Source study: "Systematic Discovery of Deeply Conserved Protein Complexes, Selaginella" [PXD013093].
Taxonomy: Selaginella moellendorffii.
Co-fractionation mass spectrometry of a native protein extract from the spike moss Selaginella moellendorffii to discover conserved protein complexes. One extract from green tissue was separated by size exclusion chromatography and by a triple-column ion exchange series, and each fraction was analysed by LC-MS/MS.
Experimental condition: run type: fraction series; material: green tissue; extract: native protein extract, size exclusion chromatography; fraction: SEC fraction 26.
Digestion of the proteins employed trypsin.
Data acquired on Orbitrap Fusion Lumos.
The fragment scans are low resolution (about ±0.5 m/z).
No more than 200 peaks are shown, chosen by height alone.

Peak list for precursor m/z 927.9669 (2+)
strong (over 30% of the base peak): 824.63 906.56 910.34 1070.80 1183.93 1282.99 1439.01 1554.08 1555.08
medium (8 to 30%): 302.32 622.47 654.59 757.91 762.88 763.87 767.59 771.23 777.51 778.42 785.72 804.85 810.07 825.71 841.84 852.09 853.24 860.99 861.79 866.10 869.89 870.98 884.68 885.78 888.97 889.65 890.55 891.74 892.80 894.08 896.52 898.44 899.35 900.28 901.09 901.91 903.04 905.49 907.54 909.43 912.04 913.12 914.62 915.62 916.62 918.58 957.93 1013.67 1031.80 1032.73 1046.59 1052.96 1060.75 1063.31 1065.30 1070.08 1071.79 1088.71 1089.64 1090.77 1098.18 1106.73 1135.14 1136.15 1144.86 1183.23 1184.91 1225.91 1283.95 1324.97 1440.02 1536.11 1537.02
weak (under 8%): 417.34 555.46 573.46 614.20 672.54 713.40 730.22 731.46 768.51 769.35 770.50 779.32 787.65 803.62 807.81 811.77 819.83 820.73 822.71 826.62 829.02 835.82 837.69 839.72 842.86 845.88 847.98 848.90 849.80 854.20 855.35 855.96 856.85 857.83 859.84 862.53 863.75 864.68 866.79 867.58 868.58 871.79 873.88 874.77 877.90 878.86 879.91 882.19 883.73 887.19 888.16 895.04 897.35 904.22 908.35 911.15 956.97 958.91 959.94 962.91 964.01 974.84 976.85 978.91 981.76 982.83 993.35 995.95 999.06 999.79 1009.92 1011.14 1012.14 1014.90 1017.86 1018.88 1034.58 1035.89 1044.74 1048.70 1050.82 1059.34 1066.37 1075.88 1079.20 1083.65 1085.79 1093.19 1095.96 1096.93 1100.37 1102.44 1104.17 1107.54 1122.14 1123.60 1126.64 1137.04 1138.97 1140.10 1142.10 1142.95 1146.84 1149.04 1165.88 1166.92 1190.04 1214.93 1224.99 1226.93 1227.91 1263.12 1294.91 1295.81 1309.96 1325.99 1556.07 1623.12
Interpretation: EDATGVVLFVGHVNDPSV 99%
Mods: none; Formula: C82H127N21O28; Monoisotopic mass: 1853.9159 Da; Precursor error: +1.8 ppm
Assignments: 302.32 = y3 +PSV; 767.59 = y7; 824.63 = y8 +G; 1070.80 = y10 +FV; 1183.93 = y11 +L; 1282.99 = y12 +V; 1439.01 = y14 +GV; 573.46 = b6; 672.54 = b7 +V; 785.72 = b8 +L; 1031.80 = b10 +FV; 1088.71 = b11 +G; 1225.91 = b12 +H; 1324.97 = b13 +V; 1554.08 = b15 +ND; 1165.88 = y11-H2O; 555.46 = b6-H2O; 654.59 = b7-H2O; 914.62 = b9-H2O; 768.51 = y7 isotope; 825.71 = y8 isotope; 1032.73 = b10 isotope; 1071.79 = y10 isotope; 1089.64 = b11 isotope; 1184.91 = y11 isotope; 1226.93 = b12 isotope; 1283.95 = y12 isotope; 1325.99 = b13 isotope; 1440.02 = y14 isotope; 1555.08 = b15 isotope